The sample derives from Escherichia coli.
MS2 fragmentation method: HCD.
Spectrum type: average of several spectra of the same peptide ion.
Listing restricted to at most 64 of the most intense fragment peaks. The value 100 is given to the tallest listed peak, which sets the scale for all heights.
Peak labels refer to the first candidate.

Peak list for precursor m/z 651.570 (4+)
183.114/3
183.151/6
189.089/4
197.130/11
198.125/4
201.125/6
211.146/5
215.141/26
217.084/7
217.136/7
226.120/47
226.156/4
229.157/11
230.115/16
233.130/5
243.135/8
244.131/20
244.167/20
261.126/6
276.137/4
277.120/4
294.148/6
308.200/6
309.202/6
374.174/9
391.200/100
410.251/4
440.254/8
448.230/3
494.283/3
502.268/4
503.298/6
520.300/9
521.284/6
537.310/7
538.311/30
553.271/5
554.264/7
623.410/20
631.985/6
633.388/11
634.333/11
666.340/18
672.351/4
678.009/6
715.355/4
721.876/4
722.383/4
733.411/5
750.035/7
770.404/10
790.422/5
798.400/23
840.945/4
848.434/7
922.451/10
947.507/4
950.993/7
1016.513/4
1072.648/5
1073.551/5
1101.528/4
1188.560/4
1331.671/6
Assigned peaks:
- y5+, 503.298
- y6+, 634.333
- y7+, 733.411
- y8+, 848.434
- y9+, 947.507
- y13+, 1331.671
- y13++, 666.340
- b6+, 798.400
- b7++, 448.230
- a6+, 770.404
First choice: FRPSYFPFTEPSAEVDVMGKNGK, probable, 90%
Elemental formula: C119H175N29O35S
Bonds covered: 8 of 22
Stretches of unproven order: F1-F6, F8-E10, P11-E14, G19-K23